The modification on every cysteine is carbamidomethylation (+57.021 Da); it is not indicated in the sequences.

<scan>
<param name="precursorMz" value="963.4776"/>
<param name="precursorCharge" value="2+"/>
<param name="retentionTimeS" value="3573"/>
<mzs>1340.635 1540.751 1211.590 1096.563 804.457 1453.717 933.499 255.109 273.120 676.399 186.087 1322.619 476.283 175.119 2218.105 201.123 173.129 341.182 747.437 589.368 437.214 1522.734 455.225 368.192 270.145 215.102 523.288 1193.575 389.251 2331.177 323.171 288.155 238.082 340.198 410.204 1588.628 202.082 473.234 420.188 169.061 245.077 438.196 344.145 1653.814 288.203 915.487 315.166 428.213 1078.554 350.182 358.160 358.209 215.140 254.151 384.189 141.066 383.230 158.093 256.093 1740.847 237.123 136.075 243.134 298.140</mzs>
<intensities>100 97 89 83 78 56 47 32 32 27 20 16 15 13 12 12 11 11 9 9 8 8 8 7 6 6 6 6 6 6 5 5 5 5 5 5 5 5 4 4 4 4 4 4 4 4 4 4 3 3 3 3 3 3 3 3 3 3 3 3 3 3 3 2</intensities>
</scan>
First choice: ANSLSLEDYEGASLSTLR
ID confidence: 99%
Elemental formula: C81H132N22O32
Error: +1.5 ppm
Matched intensity: 87%
Protein match: Putative alpha-actinin (A0A3Q0KE94)
Location: 419-436
Organism: Schistosoma mansoni
Order not fixed by the main ion series: A1-N2
Peaks accounted for: 175.119 [y1]; 288.203 [y2]; 389.251 [y3]; 476.283 [y4]; 589.368 [y5]; 676.399 [y6]; 747.437 [y7]; 804.457 [y8]; 933.499 [y9]; 1096.563 [y10]; 1211.590 [y11]; 1340.635 [y12]; 1453.717 [y13]; 1540.751 [y14]; 186.087 [b2]; 273.120 [b3]; 473.234 [b5]; 915.487 [y9-H2O]; 1078.554 [y10-H2O]; 1193.575 [y11-H2O]; 1322.619 [y12-H2O]; 1522.734 [y14-H2O]; 169.061 [b2-NH3]; 255.109 [b3-H2O]; 256.093 [b3-NH3]; 368.192 [b4-H2O]; 455.225 [b5-H2O]; 158.093 [a2]; 173.129 [int(SL-CO)]; 201.123 [int(SL)]; 202.082 [int(NS)]; 215.140 [int(TL)]; 243.134 [int(LE)]; 245.077 [int(ED)]; 270.145 [int(SLS-H2O)]; 288.155 [int(SLS)]; 315.166 [int(NSL)]; 358.160 [int(LED)]; 136.075 [imm. Y]

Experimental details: The sample was obtained from Schistosoma mansoni. Sample conditions: material: esophageal fragment; time: adult, 45 days after mouse infection. The proteins underwent trypsin digestion.